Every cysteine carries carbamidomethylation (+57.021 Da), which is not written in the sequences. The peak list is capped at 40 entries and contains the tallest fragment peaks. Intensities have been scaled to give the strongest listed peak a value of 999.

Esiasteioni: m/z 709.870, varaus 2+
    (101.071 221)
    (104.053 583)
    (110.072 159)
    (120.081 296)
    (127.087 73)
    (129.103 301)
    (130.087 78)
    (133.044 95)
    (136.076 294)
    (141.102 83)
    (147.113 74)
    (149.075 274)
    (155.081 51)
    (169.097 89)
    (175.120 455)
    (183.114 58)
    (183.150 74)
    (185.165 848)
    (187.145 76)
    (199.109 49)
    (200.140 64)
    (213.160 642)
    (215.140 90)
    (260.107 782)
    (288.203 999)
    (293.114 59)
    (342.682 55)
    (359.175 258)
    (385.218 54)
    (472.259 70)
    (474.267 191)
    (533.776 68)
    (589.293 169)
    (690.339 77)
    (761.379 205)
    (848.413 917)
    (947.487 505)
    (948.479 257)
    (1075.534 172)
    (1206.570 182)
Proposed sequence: LVMQVSATDADIR
Match confidence: 99%
Other contenders: none close
Calculated monoisotopic mass: 1417.7235 Da; Bonds covered: 10 of 12; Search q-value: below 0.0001; Protein match: FAT atypical cadherin 1 (Fat1, A0A1L1SQU7); Position in protein: 3066-3078; Species: Mus musculus; Precursor neutral mass: 1417.725 Da
Fragment matches: y1 = 175.120; y2 = 288.203; y4 = 474.267; y5 = 589.293; y6 = 690.339; y7 = 761.379; y8 = 848.413; y9 = 947.487; y10 = 1075.534; y11 = 1206.570; b2 = 213.160; b4 = 472.259; y3-H2O = 385.218; a2 = 185.165; internal MQ = 260.107; internal VMQ = 359.175; Imm-Q = 101.071; Imm-M = 104.053

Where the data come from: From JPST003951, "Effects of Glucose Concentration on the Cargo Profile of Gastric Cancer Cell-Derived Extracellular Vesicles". The sample was taken from Mus musculus. Experimental condition: strain: GAN-KP gastric cancer cells; material: extracellular vesicles from conditioned medium. Protein cleavage by trypsin. What were the spectra measured on? Q Exactive.